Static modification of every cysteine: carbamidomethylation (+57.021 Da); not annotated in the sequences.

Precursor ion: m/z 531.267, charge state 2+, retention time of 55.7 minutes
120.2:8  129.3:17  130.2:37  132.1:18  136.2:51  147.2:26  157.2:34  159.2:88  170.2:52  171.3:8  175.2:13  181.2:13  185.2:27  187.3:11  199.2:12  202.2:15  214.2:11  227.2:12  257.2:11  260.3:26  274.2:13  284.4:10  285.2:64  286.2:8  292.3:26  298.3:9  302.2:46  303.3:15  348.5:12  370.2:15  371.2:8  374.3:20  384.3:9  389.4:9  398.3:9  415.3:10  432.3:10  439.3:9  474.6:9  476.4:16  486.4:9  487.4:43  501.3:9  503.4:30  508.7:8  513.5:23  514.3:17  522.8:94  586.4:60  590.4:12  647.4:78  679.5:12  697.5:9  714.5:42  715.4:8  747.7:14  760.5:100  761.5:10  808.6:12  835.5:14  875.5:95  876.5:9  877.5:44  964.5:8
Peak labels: y1-NH3 130.2 | y1 147.2 | y2 260.3 | a2 274.2 | b2 302.2 | y3 389.4 | b3 415.3 | y4 476.4 | b5 586.4 | y5 590.4 | y6 647.4 | y7 760.5 | y7 M+1 761.5 | y8 875.5 | y8 M+1 876.5
Candidates, best first:
1) WDLGNSELK - 99%
Modified residues: none
Elemental formula: C47H72N12O16
Theoretical neutral mass: 1060.5189 Da
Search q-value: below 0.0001
Neutral mass: 1060.519 Da
Order not shown by the fragments: none

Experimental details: Sample source (organism): Salmonella phage SPN3US. Sample conditions: material: cells; medium: M9CA medium with glucose. enzyme=trypsin. Spectrometer: Orbitrap Fusion Lumos. Expect fragment mass errors of up to 0.5 m/z.